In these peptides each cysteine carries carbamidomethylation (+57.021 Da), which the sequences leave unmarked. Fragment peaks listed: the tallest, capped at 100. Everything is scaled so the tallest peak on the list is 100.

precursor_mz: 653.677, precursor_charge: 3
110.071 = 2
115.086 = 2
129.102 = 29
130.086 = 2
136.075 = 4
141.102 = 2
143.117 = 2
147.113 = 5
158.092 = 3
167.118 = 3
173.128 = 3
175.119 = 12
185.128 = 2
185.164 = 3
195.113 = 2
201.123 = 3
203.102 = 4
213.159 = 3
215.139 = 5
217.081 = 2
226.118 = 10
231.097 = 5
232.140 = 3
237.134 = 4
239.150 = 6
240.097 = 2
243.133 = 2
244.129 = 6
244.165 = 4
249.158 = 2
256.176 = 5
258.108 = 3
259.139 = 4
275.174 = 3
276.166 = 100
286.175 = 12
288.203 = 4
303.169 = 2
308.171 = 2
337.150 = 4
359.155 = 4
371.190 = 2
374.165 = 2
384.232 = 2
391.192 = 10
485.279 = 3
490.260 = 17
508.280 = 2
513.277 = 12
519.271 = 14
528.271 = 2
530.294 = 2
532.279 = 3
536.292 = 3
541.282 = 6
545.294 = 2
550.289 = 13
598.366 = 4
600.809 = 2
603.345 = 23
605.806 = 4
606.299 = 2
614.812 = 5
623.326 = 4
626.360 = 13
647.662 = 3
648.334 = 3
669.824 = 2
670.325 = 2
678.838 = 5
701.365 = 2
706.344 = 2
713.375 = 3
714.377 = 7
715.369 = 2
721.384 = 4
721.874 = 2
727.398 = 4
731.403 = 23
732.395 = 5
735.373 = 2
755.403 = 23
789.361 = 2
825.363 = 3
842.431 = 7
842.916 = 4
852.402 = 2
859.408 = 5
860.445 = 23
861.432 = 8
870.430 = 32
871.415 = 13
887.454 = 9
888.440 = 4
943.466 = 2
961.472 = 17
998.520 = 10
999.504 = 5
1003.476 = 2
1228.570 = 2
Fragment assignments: y1 +R 175.119 | y2 +T 276.166 | y3 +D 391.192 | y4 +V 490.260 | y5 +L 603.345 | y6 +Q 731.403 | y7 +E 860.445 | y9²⁺ +KT 545.294 | b2 +VR 256.176 | b3 +Q 384.232 | b4 +E 513.277 | b5 +L 626.360 | b6 +E 755.403 | b7 +D 870.430 | b8 +K 998.520 | b9²⁺ +T 550.289 | b10²⁺ +E 614.812 | b11²⁺ +Q 678.838 | b14²⁺ +LVD 842.431 | y1-NH3 158.092 | y2-NH3 259.139 | y3-NH3 374.165 | y6-NH3 714.377 | y9-H2O²⁺ 536.292 | b2-NH3 239.150 | b9-H2O²⁺ 541.282 | b10-H2O²⁺ 605.806 | b10-NH3²⁺ 606.299 | b11-NH3²⁺ 670.325 | a4 485.279 | a5 598.366 | int LV-CO 185.164 | int TE-CO 203.102 | int LV 213.159 | int EL-CO 215.139 | int DT 217.081 | int TE 231.097 | int QE-H2O 240.097 | int EL 243.133 | int DK 244.129 | int QE 258.108 | int TEQ 359.155 | int QEL 371.190
Leading candidate: VRQELEDKTEQLVDTR
Posterior probability: 99%
Modified residues: none; Chemical formula: C81H139N25O31; Matched intensity: 63%; Cleavages seen: 14 of 15; From protein: Protein Daple (CCDC88C, Q9P219); Position in protein: 266-281; Taxon: Homo sapiens; Order taken from the database: V1-R2

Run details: The sample material stems from Homo sapiens. Enzymatic digestion was performed using trypsin. Fragmentation technique: HCD.